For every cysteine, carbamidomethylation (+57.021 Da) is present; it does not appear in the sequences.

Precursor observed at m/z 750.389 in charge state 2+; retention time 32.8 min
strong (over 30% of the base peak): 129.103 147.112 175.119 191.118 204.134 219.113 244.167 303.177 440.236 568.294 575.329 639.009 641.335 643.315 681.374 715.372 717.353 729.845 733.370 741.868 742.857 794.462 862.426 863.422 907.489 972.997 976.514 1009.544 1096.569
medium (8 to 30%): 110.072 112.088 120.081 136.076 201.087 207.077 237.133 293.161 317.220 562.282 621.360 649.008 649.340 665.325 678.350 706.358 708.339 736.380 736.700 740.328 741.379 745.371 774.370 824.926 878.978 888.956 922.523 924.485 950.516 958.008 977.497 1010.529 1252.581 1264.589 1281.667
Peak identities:
m/z 175.119: y1 +R
m/z 303.177: y2 +Q
m/z 440.236: y3 +H
m/z 568.294: y4 +Q
m/z 681.374: y5 +I
m/z 794.462: y6 +L
m/z 922.523: y7 +Q
m/z 1009.544: y8 +S
m/z 1281.667: y11 +GQS
m/z 641.335: y11++
m/z 219.113: b2 +AF
m/z 706.358: y12-NH3++
m/z 191.118: a2
m/z 741.379: precursor-H2O++
m/z 741.868: precursor-NH3++
m/z 110.072: imm(H)
m/z 112.088: imm(R-NH3)
m/z 120.081: imm(F)
Likeliest peptide: AFGQSSQLIQHQR (99%)
Modified residues: none
Elemental formula: C64H102N22O20
Protein: Zinc finger protein GLI4 (GLI4, P10075)
Residues: 359-371
Measured neutral mass: 1498.763 Da

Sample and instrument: The sample under study is from Homo sapiens. The sample: strain: U2OS; treatment: hydroxyurea; time: 2 h; extract: His10-SUMO-2 conjugate purification (denaturing). The sample was digested using trypsin. For these spectra the fragmentation method was HCD.